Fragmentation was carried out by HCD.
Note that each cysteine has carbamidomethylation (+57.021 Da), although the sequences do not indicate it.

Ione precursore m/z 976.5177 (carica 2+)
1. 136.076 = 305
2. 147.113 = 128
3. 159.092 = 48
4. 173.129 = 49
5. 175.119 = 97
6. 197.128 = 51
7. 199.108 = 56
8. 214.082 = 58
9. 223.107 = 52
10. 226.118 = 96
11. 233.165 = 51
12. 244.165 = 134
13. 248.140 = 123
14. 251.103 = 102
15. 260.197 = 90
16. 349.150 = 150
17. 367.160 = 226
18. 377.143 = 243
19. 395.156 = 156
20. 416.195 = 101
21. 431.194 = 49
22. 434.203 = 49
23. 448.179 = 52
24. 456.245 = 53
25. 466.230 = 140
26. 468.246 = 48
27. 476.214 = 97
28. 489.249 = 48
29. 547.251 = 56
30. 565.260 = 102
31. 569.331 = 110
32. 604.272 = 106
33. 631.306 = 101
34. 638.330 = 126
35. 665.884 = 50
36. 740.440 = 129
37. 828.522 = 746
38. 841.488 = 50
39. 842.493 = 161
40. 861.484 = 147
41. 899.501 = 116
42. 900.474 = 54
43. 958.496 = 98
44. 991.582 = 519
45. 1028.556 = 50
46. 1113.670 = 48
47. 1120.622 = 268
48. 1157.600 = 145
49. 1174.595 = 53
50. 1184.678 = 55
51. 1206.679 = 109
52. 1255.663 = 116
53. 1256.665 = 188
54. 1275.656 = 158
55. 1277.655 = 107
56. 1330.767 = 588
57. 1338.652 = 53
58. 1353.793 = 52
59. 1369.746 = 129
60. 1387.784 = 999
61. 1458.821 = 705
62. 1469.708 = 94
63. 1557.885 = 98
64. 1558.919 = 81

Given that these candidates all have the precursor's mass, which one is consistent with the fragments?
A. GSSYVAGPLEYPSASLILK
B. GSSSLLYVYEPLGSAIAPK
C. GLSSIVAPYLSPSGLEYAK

A, which is GSSYVAGPLEYPSASLILK.

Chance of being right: 99%
Peak identities:
ion	m/z
Imm-Y	136.076
y1	147.113
b3-H2O	214.082
internal SY-CO	223.107
internal AGP	226.118
internal SY	251.103
y2	260.197
a4	367.160
b4-H2O	377.143
b4	395.156
internal PSASL	456.245
b5-H2O	476.214
b6-H2O	547.251
b6	565.260
internal PSASLI	569.331
b7-H2O	604.272
y12++	665.884
y8	828.522
y9	991.582
y10	1120.622
y12	1330.767
y13	1387.784
y14	1458.821
y15	1557.885